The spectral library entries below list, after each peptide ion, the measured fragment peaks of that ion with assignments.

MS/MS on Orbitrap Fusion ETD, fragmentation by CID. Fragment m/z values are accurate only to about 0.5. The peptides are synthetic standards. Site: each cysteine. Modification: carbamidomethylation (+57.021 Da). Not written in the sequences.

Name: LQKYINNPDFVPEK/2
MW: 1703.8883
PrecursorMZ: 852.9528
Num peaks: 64
355.28 6 y_3-H2O
370.30 5 b_3
373.29 81 y_3
374.24 9 y_3 isotope
472.34 11 y_4
473.32 3
515.34 6 b_4-H2O
516.30 3
533.38 24 b_4
534.32 4 b_4 isotope
616.36 4
619.41 28 y_5
620.41 7 y_5 isotope
628.46 4 b_5-H2O
629.41 3
646.48 18 b_5
647.46 5 b_5 isotope
723.71 4
732.64 97 y_12++
734.45 4 y_6
743.51 3 b_6-NH3
760.48 9 b_6
761.42 3 b_6 isotope
787.76 8
788.50 4
796.52 7 y_13++
801.68 3
830.68 4
831.49 51 y_7
832.47 14 y_7 isotope
834.53 5
835.45 17
836.05 11
840.42 3
843.81 4
844.55 9
857.49 4 b_7-NH3
874.50 15 b_7
875.51 6 b_7 isotope
945.48 23 y_8
946.50 10 y_8 isotope
1059.56 55 y_9
1060.53 20 y_9 isotope
1086.51 29 b_9
1087.53 13 b_9 isotope
1091.53 17
1092.53 6
1172.58 49 y_10
1173.56 21 y_10 isotope
1233.61 12 b_10
1234.64 6 b_10 isotope
1297.62 3
1298.63 5
1314.70 4 b_11-H2O
1315.65 17 b_11-NH3
1316.62 9 b_11-NH3 isotope
1332.70 100 b_11
1333.67 58 b_11 isotope
1334.86 3
1335.60 59 y_11
1336.59 31 y_11 isotope
1463.75 18 y_12
1464.71 10 y_12 isotope
1558.74 4 b_13
Probability: 99%